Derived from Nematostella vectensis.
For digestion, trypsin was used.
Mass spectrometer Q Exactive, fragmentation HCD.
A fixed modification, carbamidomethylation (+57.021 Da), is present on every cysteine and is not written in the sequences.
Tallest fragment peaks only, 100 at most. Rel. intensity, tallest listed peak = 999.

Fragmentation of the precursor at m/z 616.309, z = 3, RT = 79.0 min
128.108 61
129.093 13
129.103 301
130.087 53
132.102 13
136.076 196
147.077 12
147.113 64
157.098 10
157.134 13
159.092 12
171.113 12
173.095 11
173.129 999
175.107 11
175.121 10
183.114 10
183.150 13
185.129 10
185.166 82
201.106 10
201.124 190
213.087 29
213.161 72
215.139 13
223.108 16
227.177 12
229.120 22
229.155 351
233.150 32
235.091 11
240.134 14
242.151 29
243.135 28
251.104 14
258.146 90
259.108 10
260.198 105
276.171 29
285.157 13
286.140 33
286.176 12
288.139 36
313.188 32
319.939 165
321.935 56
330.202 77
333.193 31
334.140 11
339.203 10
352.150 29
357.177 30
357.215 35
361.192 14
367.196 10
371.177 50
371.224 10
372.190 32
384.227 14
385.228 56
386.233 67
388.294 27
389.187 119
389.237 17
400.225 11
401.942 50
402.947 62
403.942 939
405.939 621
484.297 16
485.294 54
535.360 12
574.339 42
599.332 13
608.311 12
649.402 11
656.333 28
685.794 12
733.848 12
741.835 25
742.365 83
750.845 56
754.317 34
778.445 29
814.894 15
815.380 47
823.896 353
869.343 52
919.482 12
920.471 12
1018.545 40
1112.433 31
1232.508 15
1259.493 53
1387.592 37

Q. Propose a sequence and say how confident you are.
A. SIYGDRFDDENFKLK (99%)

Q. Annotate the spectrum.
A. 173.129: a2; 823.896: y13++; 129.103: y1-H2O; 136.076: Imm-Y; 201.124: b2; 260.198: y2; 742.365: y12++; 147.113: y1; 130.087: y1-NH3; 815.380: y13-NH3++; 778.445: y6; 656.333: y10++; 388.294: y3; 814.894: y13-H2O++; 733.848: y12-NH3++; 535.360: y4; 649.402: y5; 183.114: b2-H2O

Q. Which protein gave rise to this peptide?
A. Peptidyl-prolyl cis-trans isomerase (NEMVEDRAFT_v1g215109, A7SNV4), residues 109 to 123.

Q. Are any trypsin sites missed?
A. Uncut after R6 and K13; total 2.

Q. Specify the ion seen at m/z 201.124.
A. m/z 201.124 is assigned as b2, that is, the first 2 residues (SI), charge 1+.

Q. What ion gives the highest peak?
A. m/z 173.129 corresponds to a2, i.e. the first 2 residues (SI), charge 1+, minus CO.